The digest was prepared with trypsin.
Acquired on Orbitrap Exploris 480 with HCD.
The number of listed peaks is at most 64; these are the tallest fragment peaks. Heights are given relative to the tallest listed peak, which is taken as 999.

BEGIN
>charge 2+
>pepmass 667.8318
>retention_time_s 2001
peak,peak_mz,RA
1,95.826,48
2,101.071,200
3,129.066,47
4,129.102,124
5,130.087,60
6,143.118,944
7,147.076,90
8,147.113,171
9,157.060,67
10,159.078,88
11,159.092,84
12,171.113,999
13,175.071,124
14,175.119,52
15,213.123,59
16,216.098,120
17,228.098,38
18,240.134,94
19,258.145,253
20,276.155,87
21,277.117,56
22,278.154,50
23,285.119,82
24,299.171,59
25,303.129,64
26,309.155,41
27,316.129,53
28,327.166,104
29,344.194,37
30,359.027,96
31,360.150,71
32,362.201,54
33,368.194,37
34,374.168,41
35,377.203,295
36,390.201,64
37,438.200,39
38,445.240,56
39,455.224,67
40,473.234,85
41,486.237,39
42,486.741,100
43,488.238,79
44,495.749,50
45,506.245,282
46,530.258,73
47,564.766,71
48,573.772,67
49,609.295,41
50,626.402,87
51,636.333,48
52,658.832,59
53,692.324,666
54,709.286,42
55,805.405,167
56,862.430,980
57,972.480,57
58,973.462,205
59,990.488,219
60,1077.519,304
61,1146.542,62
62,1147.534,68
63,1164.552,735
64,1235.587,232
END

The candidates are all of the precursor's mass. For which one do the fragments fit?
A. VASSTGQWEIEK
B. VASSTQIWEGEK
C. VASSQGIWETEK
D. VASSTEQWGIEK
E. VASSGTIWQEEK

The answer is C. The b and y ion matches total 9 for A, 9 for B, 16 for C, 9 for D and 9 for E.

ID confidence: confident
Interpreted peaks:
| m/z | ion |
|---|---|
| 147.113 | y1 |
| 276.155 | y2 |
| 377.203 | y3 |
| 506.245 | y4 |
| 692.324 | y5 |
| 805.405 | y6 |
| 862.430 | y7 |
| 990.488 | y8 |
| 495.749 | y8++ |
| 1077.519 | y9 |
| 1164.552 | y10 |
| 1235.587 | y11 |
| 171.113 | b2 |
| 258.145 | b3 |
| 473.234 | b5 |
| 530.258 | b6 |
| 129.102 | y1-H2O |
| 130.087 | y1-NH3 |
| 488.238 | y4-H2O |
| 972.480 | y8-H2O |
| 973.462 | y8-NH3 |
| 486.741 | y8-H2O++ |
| 1146.542 | y10-H2O |
| 1147.534 | y10-NH3 |
| 573.772 | y10-H2O++ |
| 609.295 | y11-H2O++ |
| 240.134 | b3-H2O |
| 327.166 | b4-H2O |
| 455.224 | b5-H2O |
| 143.118 | a2 |
| 445.240 | a5 |
| 658.832 | precursor-H2O++ |
| 147.076 | int SS-CO |
| 157.060 | int SS-H2O |
| 159.078 | int AS |
| 175.071 | int SS |
| 216.098 | int SQ |
| 285.119 | int SSQ-H2O |
| 299.171 | int QGI |
| 303.129 | int SSQ |
| 316.129 | int WE |
| 360.150 | int SSQG |
| 374.168 | int ASSQ |
| 486.237 | int GIWE |
| 101.071 | Q immonium |
| 159.092 | W immonium |